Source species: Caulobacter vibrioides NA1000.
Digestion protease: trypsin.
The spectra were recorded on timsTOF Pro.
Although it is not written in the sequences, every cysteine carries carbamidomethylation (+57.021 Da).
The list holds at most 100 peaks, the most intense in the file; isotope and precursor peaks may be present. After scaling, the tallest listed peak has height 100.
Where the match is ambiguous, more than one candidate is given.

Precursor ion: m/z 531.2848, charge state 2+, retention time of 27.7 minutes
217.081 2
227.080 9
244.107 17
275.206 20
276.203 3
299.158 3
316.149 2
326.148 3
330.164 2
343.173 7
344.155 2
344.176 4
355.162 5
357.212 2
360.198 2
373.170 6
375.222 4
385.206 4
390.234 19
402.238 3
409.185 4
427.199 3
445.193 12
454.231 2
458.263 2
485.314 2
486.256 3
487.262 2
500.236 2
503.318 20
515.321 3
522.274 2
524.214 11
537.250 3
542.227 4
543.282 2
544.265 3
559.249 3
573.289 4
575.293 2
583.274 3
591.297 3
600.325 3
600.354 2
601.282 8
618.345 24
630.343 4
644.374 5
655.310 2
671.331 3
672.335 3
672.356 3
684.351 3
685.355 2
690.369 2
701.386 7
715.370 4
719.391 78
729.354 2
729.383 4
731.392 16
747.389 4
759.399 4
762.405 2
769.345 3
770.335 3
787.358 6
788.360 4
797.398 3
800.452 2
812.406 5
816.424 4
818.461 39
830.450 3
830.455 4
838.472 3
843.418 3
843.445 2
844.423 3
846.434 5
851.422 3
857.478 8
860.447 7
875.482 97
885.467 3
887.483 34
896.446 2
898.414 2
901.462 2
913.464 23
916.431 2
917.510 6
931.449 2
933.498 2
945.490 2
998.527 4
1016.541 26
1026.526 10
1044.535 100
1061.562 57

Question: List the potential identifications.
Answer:
1) WGVTDLDKK (0.99)

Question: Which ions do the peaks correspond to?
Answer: y2 = 275.206, y3 = 390.234, y4 = 503.318, y5 = 618.345, y6 = 719.391, y6++ = 360.198, y7 = 818.461, y8 = 875.482, b2 = 244.107, b3 = 343.173, b5 = 559.249, b7 = 787.358, y6-H2O = 701.386, y7-H2O = 800.452, y8-H2O = 857.478, b7-H2O = 769.345, parent-H2O++ = 522.274, parent = 1061.562, int. TD = 217.081, int. VTD = 316.149, int. TDL = 330.164, int. LDK = 357.212, int. GVTD = 373.170, int. TDLD = 445.193, b7 M+1 = 788.360

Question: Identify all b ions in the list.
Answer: b2, b3, b5 and b7.

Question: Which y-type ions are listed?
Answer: y2, y3, y4, y5, y6, y7 and y8.

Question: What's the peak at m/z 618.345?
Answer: m/z 618.345, ion y5, the last 5 residues (DLDKK), charge 1+.